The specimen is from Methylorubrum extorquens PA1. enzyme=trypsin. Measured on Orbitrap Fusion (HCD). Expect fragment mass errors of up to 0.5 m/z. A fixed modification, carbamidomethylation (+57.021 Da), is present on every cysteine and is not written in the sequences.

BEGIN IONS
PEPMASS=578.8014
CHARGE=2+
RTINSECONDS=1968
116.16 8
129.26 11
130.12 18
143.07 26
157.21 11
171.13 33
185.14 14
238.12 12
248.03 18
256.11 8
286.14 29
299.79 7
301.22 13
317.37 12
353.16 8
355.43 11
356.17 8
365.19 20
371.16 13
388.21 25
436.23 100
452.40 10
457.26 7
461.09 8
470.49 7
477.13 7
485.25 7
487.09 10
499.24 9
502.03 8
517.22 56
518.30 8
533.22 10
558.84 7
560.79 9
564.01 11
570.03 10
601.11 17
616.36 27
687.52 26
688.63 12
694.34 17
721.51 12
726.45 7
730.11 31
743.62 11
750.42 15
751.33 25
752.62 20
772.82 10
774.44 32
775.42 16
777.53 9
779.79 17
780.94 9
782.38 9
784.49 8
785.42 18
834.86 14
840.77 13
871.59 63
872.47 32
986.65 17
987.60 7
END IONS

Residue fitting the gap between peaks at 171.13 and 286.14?
The residue matching the gap of 115.01 is aspartate (D), residue mass 115.03.

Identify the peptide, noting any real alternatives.
VADPSAVEAAAR
ID confidence: 99%

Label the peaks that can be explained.
143.07 (a2), 157.21 (y1-18), 171.13 (b2), 286.14 (b3), 299.79 (y6-18^2), 365.19 (b4-18), 388.21 (y4), 436.23 (y9^2), 499.24 (y5-18), 517.22 (y5), 518.30 (y5 M+1), 570.03 (precursor-18^2), 616.36 (y6), 687.52 (y7), 688.63 (y7 M+1), 751.33 (b8-18), 774.44 (y8), 775.42 (y8 M+1), 871.59 (y9), 872.47 (y9 M+1), 986.65 (y10), 987.60 (y10 M+1)

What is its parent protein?
Probable cytosol aminopeptidase (pepA, A9VXD6), residues 160 to 171.

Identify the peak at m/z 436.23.
Assignment for m/z 436.23: y9^2, i.e. the last 9 residues (PSAVEAAAR), charge 2+.